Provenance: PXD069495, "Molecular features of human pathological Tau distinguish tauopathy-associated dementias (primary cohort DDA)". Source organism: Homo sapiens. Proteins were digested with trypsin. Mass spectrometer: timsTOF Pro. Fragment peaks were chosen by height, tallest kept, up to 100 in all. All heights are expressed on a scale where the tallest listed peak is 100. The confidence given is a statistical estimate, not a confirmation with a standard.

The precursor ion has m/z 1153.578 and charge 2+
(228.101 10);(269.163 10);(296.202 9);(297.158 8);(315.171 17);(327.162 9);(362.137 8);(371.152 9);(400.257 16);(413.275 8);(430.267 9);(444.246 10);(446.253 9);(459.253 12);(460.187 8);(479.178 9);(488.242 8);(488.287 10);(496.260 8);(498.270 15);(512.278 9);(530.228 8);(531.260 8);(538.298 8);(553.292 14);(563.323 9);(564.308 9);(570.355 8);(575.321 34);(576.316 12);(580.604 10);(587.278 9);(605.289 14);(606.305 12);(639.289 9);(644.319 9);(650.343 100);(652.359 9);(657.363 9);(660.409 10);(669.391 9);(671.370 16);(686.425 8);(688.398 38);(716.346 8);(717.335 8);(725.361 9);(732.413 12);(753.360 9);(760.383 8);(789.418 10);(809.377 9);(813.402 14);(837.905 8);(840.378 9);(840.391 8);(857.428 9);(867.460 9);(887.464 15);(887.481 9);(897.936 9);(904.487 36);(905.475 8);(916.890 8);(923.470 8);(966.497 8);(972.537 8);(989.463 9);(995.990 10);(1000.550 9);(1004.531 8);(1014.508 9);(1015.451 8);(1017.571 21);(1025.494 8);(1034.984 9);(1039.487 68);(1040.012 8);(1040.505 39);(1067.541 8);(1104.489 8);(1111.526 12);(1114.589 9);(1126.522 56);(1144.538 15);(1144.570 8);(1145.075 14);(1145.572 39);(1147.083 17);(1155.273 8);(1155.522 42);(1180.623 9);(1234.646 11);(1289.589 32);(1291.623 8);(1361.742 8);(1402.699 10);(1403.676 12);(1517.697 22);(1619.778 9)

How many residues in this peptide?
Its length is 20 residues.

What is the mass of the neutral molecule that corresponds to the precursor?
With 1.00728 as the proton mass, (m/z − 1.00728) × 2 = 2305.141 Da.

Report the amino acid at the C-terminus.
Arginine, i.e. R.

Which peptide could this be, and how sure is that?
{"INSLFLTDLYSPEYPGPSHR": "99%"}

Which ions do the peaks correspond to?
650.343: y6
1039.487: y9
1126.522: y10
688.398: b6
904.487: b8
575.321: b5
1289.589: y11
1517.697: y13
1017.571: b9
315.171: b3
671.370: b6-NH3
887.464: b8-NH3
553.292: y5
813.402: y7
1145.075: precursor-NH3++
1402.699: y12
660.409: a6
857.428: y15-H2O++
1000.550: b9-NH3
1180.623: b10
297.158: b3-H2O
1040.012: y18++
496.260: y4
1144.570: precursor-H2O++

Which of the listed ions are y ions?
y4, y5, y6, y7, y9, y10, y11, y12, y13 and y18.

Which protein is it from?
Septin-7 (SEPTIN7, Q16181), residues 67 to 86.

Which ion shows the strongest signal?
The ion at m/z 650.343 is y6, corresponding to the last 6 residues (PGPSHR), charge 1+.

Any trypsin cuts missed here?
No missed sites.